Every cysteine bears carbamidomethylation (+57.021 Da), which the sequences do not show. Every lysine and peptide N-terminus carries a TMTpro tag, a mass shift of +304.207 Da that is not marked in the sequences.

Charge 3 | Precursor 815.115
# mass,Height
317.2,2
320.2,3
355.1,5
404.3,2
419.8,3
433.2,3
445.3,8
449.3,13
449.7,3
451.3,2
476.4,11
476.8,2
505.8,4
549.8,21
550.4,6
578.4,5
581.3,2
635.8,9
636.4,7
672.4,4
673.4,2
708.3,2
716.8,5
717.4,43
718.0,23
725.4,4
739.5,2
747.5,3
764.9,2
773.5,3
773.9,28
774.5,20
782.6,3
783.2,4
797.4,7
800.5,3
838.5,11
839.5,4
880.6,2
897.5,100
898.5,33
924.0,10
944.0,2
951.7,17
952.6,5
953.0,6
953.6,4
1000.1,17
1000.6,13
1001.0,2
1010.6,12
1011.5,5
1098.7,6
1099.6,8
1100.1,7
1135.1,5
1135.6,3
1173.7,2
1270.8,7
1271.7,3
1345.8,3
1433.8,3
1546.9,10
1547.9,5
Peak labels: 317.2 [y(3)] | 445.3 [y(4)] | 672.4 [y(6)] | 800.5 [y(7)] | 897.5 [y(8)] | 449.3 [y(8)(2+)] | 1010.6 [y(9)] | 505.8 [y(9)(2+)] | 1173.7 [y(10)] | 1345.8 [y(12)] | 404.3 [b(1)] | 725.4 [b(4)] | 838.5 [b(5)] | 951.7 [b(6)] | 476.4 [b(6)(2+)] | 1098.7 [b(7)] | 549.8 [b(7)(2+)] | 1270.8 [b(9)] | 1433.8 [b(10)] | 717.4 [b(10)(2+)] | 1546.9 [b(11)] | 773.9 [b(11)(2+)] | 1000.1 [b(15)(2+)] | 1099.6 [b(17)(2+)] | 1135.1 [b(18)(2+)] | 635.8 [b(9)(2+) or y(11)-H2O(2+)] | 839.5 [b(5) M+1] | 898.5 [y(8) M+1] | 952.6 [b(6) M+1] | 1271.7 [b(9) M+1] | 1547.9 [b(11) M+1]
Suggested sequence: VSYALLFGDYLPQNIQAAR
How sure: confident
Chemical formula: C107[13C]7H176N26[15N]2O31; Share of listed intensity explained: 70%; Backbone bonds with an ion: 14 of 18; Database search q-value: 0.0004; Precursor neutral mass: 2442.323 Da

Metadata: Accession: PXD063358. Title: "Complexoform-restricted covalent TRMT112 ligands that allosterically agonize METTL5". Taxonomy: Homo sapiens. Conditions of this sample: strain: Ramos; material: cells; extract: streptavidin enrichment of probe-labelled proteins (protein-directed ABPP); method: TMT multiplex, MS3, Orbitrap; multiplexed conditions: DMSO or competitors FWG-1A, FWG-1B, FWG-2A, FWG-2B (50 µM, 3 h) followed by alkyne probes FWG-3A, FWG-3B, FWG-4A, FWG-4B (10 µM, 1 h); fraction: 01. Cleaved with trypsin. The technique used to fragment the peptides was CID. Fragments were measured at unit resolution, so match them within 0.5 m/z.